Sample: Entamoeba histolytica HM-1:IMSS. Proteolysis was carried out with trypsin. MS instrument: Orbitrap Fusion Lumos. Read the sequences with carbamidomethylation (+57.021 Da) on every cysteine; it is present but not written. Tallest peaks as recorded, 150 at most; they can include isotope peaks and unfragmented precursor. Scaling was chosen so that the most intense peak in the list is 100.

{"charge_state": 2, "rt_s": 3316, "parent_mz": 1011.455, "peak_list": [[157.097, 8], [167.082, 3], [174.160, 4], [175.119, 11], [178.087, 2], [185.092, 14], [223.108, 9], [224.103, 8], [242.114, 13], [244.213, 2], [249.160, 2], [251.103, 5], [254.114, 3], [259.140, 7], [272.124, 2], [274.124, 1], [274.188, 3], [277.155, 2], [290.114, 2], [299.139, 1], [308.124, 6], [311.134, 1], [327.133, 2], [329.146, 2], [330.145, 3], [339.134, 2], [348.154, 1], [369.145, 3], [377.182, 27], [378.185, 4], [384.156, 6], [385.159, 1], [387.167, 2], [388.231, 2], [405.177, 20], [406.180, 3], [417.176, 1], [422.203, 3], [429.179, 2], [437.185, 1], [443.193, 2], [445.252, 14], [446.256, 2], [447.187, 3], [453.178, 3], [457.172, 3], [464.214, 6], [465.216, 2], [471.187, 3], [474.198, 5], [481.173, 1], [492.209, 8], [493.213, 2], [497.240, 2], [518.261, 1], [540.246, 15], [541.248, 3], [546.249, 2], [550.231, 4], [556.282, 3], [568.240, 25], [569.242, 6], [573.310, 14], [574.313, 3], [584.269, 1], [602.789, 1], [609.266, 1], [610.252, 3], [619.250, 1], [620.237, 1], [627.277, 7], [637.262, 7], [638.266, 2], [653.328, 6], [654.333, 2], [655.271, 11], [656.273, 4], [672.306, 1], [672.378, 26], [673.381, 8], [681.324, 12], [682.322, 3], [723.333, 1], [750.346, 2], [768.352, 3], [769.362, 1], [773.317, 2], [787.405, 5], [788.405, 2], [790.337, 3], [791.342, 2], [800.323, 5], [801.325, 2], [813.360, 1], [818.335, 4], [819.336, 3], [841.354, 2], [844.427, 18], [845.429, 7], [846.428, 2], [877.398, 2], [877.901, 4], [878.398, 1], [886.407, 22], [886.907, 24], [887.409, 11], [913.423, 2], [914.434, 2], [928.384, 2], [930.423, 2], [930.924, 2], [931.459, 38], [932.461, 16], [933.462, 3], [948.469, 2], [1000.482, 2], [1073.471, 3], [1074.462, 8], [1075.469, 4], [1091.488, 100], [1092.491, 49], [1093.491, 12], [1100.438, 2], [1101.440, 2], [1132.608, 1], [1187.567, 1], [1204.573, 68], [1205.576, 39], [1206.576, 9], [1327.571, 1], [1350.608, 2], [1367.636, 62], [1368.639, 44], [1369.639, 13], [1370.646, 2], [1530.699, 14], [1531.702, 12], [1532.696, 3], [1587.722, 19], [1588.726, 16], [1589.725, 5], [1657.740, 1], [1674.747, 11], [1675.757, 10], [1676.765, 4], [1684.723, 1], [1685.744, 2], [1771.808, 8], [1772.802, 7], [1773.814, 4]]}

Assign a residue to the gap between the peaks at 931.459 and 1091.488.
Subtraction gives 160.029, which matches the residue mass of cysteine (C) with carbamidomethylation (160.031).

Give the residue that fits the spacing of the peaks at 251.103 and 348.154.
The difference is 97.051, which corresponds to proline (P), residue mass 97.053.

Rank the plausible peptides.
YSPSGYYICSGDVQGNVR (99%)

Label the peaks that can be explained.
{"175.119": "y1", "274.188": "y2", "388.231": "y3", "445.252": "y4", "573.310": "y5", "672.378": "y6", "787.405": "y7", "844.427": "y8", "931.459": "y9", "1091.488": "y10", "546.249": "y10++", "1204.573": "y11", "602.789": "y11++", "1367.636": "y12", "1530.699": "y13", "1587.722": "y14", "1674.747": "y15", "1771.808": "y16", "886.407": "y16++", "251.103": "b2", "348.154": "b3", "492.209": "b5", "655.271": "b6", "818.335": "b7", "556.282": "y5-NH3", "914.434": "y9-NH3", "1073.471": "y10-H2O", "1074.462": "y10-NH3", "1350.608": "y12-NH3", "1657.740": "y15-NH3", "877.398": "y16-H2O++", "877.901": "y16-NH3++", "330.145": "b3-H2O", "417.176": "b4-H2O", "474.198": "b5-H2O", "637.262": "b6-H2O", "800.323": "b7-H2O", "223.108": "a2", "464.214": "a5", "627.277": "a6", "790.337": "a7", "157.097": "int. SP-CO", "167.082": "int. SP-H2O", "185.092": "int. SP", "224.103": "int. PSG-H2O", "242.114": "int. PSG", "249.160": "int. YI-CO", "254.114": "int. SPS-H2O", "272.124": "int. SPS", "274.124": "int. IC", "277.155": "int. YI", "290.114": "int. SGY-H2O", "299.139": "int. YY-CO", "308.124": "int. SGY", "327.133": "int. YY", "329.146": "int. SPSG", "384.156": "int. GYY", "405.177": "int. PSGY", "437.185": "int. YIC", "471.187": "int. SGYY", "497.240": "int. GYYI", "568.240": "int. PSGYY", "681.324": "int. PSGYYI", "385.159": "int. GYY isotope", "406.180": "int. PSGY isotope", "446.256": "y4 isotope", "465.216": "a5 isotope", "493.213": "b5 isotope", "569.242": "int. PSGYY isotope", "574.313": "y5 isotope", "638.266": "b6-H2O isotope", "656.273": "b6 isotope", "673.381": "y6 isotope", "682.322": "int. PSGYYI isotope", "788.405": "y7 isotope", "791.342": "a7 isotope", "801.325": "b7-H2O isotope", "819.336": "b7 isotope", "845.429": "y8 isotope", "846.428": "y8 2nd isotope", "878.398": "y16-NH3++ isotope", "886.907": "y16++ isotope", "887.409": "y16++ 2nd isotope", "932.461": "y9 isotope", "933.462": "y9 2nd isotope", "1075.469": "y10-NH3 isotope", "1092.491": "y10 isotope", "1093.491": "y10 2nd isotope", "1205.576": "y11 isotope", "1206.576": "y11 2nd isotope", "1368.639": "y12 isotope", "1369.639": "y12 2nd isotope", "1370.646": "y12 3rd isotope", "1531.702": "y13 isotope", "1532.696": "y13 2nd isotope", "1588.726": "y14 isotope", "1589.725": "y14 2nd isotope", "1675.757": "y15 isotope", "1676.765": "y15 2nd isotope", "1772.802": "y16 isotope", "1773.814": "y16 2nd isotope"}

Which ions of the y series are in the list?
y1, y2, y3, y4, y5, y6, y7, y8, y9, y10, y11, y12, y13, y14, y15 and y16.